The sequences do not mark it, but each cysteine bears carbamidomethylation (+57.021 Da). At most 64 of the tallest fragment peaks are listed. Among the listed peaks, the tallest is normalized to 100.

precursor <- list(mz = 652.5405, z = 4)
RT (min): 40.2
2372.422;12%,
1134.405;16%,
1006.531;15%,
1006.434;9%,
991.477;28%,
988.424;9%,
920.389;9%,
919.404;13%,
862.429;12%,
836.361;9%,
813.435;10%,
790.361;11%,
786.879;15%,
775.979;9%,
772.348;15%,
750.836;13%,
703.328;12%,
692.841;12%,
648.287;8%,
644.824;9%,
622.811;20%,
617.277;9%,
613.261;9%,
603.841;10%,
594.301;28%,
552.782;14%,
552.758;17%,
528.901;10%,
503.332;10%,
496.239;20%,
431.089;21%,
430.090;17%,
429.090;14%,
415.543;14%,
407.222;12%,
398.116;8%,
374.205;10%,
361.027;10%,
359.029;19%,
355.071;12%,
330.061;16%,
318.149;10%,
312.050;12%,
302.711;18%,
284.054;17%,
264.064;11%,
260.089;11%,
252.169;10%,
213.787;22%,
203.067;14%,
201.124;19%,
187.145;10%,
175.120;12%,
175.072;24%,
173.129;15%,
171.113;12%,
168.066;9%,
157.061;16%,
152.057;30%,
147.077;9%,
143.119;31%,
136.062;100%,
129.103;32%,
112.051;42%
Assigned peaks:
  175.120 y1
  503.332 y4
  252.169 y4^2+
  374.205 y6^2+
  862.429 y7
  991.477 y8
  496.239 y8^2+
  552.782 y9^2+
  750.836 y12^2+
  203.067 b2
  260.089 b3
  703.328 b7
  790.361 b8
  919.404 b9
  1006.434 b10
  594.301 y10-H3PO4^2+
  644.824 y11-H3PO4^2+
  836.361 y14-NH3^2+
  772.348 b8-H2O
  988.424 b10-H2O
  175.072 a2
  648.287 precursor-NH3^4+
Top candidate: SDGVKESSESTNTT(+79.97)IEDEDTKVR
Probability correct: 80%
Competing matches: SDGVKESSESTNT(+79.97)TIEDEDTKVR 15%
Too few site-determining ions to place the modification firmly.
Protein match: Calcium/calmodulin-dependent protein kinase type II subunit alpha (CAMK2A, Q9UQM7); Residues: 324-346; Observed mass: 2606.133 Da

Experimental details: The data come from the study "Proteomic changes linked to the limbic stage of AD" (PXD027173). Derived from Homo sapiens. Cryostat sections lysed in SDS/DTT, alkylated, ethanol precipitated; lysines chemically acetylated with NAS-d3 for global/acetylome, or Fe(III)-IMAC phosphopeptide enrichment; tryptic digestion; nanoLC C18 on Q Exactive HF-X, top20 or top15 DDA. Sample conditions: material: brain tissue, perirhinal cortex; clinical group: Alzheimer's disease (Braak stage III-IV); extract: Fe(III)-IMAC phosphopeptide enrichment. Proteolysis was carried out with trypsin. Frag. method: HCD.